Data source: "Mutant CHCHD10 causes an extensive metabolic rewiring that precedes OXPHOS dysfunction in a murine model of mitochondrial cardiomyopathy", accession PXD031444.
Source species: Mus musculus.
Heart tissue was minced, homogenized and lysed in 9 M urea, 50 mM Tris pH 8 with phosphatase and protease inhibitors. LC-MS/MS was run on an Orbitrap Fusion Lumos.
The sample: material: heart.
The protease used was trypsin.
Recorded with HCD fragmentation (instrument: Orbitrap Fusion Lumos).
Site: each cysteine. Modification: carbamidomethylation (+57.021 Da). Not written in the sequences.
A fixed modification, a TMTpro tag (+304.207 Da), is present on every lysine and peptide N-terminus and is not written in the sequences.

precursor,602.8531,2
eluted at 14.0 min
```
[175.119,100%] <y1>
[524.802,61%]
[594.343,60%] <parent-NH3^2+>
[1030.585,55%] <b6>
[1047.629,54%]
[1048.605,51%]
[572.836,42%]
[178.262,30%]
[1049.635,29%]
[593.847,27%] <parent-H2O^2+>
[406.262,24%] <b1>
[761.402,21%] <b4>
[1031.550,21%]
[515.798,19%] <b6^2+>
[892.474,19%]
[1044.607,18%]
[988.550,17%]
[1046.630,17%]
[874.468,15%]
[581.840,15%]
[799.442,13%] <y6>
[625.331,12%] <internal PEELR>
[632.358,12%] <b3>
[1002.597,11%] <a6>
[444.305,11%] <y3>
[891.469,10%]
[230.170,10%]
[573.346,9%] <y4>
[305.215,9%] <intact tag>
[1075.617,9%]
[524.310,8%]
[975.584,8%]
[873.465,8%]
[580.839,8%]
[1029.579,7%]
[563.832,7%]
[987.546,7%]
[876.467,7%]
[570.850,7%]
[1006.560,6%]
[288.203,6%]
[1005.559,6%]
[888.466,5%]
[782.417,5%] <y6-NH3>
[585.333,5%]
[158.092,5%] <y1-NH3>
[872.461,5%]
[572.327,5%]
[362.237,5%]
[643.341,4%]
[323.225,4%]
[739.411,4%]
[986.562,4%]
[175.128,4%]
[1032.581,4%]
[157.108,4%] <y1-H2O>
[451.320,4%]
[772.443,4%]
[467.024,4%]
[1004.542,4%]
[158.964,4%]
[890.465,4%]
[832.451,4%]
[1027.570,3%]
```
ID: TPEELRR
Chance of being right: 0.75
Runners-up: TPEEIRR, 0.10
These differ only by I and L, which have the same mass.
Precursor neutral mass: 1203.692 Da